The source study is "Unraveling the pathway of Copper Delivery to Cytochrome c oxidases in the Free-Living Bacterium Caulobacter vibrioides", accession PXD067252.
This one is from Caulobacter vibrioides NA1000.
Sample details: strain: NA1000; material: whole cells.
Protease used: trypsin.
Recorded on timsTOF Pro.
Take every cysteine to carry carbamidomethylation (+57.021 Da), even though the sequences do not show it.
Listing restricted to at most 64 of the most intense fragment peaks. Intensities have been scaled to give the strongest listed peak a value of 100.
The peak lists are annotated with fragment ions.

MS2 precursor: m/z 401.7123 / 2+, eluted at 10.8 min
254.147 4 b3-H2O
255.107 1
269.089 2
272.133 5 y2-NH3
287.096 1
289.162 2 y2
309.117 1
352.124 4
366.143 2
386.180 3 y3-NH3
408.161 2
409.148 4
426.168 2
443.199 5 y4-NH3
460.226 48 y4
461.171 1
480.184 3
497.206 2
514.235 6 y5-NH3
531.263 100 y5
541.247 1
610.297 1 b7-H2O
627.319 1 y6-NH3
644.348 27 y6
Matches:
  GTLAGNNR	99%
Formula: C31H55N13O12 | Calculated monoisotopic mass: 801.4093 Da | Source protein: non-specific protein-tyrosine kinase (CCNA_00163, A0A0H3C4L4) | Protein positions: 381-388 | Organism: Caulobacter vibrioides | Measured neutral mass: 801.410 Da | Residues whose order the peaks leave open: G1-T2, G5-N6, N7-R8